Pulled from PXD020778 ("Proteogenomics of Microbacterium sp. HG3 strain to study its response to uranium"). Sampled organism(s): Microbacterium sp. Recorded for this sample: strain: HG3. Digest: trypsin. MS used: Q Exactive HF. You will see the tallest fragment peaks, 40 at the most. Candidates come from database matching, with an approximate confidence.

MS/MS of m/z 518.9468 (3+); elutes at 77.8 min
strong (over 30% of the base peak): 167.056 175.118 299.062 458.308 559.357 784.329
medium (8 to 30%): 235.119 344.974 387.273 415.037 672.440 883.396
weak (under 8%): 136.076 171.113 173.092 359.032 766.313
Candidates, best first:
- PHTFDADVITAVLR	0.99
Precursor error: -1.0 ppm | Share of listed intensity explained: 64% | Backbone bonds with an ion: 7 of 13 | Termini: one end was not made by the enzyme | Order not fixed by the main ion series: P1-H2, T3-D7, V12-L13
Matched peaks:
ion	m/z
y1	175.118
y3	387.273
y4	458.308
y5	559.357
y6	672.440
b2	235.119
b7	784.329
b8	883.396
b7-H2O	766.313
AV internal	171.113
TA internal	173.092